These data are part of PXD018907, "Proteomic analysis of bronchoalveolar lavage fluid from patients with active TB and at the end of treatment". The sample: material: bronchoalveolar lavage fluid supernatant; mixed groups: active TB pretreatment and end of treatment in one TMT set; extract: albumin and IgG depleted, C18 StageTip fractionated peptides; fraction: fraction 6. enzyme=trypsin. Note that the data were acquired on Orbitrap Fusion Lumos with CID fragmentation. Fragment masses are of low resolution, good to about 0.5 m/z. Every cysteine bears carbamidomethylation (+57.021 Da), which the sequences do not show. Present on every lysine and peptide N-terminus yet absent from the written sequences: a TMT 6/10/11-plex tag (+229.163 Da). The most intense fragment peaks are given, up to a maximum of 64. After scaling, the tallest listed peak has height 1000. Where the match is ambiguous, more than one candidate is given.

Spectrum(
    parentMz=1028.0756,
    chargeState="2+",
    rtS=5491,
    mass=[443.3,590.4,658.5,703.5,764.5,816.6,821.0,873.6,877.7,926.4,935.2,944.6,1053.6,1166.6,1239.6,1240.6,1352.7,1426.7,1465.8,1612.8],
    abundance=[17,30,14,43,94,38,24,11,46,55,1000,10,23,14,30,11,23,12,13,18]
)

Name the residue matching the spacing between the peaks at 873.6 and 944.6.
Difference 71.0, in line with alanine (A) (residue mass 71.0).

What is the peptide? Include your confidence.
1) NVFIIGATNRPDIIDPA (firm, 99%)

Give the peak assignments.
{"b(2)": 443.3, "b(3)": 590.4, "b(4)": 703.5, "b(12)++": 764.5, "b(5)": 816.6, "b(13)++": 821.0, "b(6)": 873.6, "b(14)++": 877.7, "b(15)++": 935.2, "b(7)": 944.6, "y(12)": 1239.6, "y(12) isotope": 1240.6, "y(13)": 1352.7, "y(14)": 1465.8}

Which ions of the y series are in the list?
y12, y13 and y14.

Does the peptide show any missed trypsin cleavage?
The peptide contains none.

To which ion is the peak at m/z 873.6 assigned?
The m/z 873.6 peak is b(6), meaning the first 6 residues (NVFIIG), charge 1+.

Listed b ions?
b2, b3, b4, b5, b6, b7, b12, b13, b14 and b15.